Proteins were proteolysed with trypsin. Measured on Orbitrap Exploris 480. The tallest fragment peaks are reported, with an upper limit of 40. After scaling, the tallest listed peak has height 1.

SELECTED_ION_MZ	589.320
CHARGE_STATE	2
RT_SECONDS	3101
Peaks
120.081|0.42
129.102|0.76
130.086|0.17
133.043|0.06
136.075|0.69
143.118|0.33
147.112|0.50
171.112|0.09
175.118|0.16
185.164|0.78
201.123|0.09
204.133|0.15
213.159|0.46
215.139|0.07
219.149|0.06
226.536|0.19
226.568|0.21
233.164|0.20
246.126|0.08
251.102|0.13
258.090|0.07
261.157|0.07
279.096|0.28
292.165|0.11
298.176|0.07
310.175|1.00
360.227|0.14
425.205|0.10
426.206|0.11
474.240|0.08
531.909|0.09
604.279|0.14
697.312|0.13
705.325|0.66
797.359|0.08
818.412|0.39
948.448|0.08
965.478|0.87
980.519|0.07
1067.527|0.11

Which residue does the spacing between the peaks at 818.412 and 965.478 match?
gap=147.066; residue=phenylalanine (F); residue mass=147.068

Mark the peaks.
{"y1": 175.12, "y5": 604.28, "y6": 705.33, "y7": 818.41, "y8": 965.48, "b2": 213.16, "b3": 360.23, "y8-NH3": 948.45, "y8-H2O++": 474.24, "a2": 185.16, "internal LT": 215.14, "imm. F": 120.08}

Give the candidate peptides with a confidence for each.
{"LVFLTNNSNR": "confident"}

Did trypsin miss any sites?
No.

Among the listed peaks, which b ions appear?
b2 and b3.

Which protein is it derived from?
Sugar phosphatase of HAD superfamily (Ferpe_0294, H9UA92), residues 61 to 70.

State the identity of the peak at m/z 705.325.
The identity of the m/z 705.325 peak is y6: the last 6 residues (TNNSNR), charge 1+.